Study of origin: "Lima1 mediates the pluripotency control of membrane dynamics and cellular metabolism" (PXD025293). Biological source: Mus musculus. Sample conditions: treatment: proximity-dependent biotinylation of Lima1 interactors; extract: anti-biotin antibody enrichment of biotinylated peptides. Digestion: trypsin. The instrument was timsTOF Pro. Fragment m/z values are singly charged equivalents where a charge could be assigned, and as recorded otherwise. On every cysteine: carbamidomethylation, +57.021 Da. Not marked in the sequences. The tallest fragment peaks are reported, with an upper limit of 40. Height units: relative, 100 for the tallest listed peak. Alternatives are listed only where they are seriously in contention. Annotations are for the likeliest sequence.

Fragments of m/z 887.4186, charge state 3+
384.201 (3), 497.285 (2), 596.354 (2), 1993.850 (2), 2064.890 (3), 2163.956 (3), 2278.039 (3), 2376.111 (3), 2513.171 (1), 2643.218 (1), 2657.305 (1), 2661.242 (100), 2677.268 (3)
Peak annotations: 1993.85 y17 | 2064.89 y18 +A | 2163.96 y19 +V | 2376.11 y21 +VI | 2513.17 y22 +H | 384.20 b3 +FHV | 497.29 b4 +I | 596.35 b5 +V
Peptide: FHVIVAECAPFCQGHEM(ox)AVNLSK - fairly confident, 90%
Mods: oxidation on M17 | Molecular formula: C116H178N32O34S3 | Calculated monoisotopic mass: 2659.2345 Da | Share of listed intensity explained: 14% | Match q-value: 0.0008 | Source protein: Translation initiation factor eIF2B subunit beta (Eif2b2, Q99LD9) | Observed mass: 2659.234 Da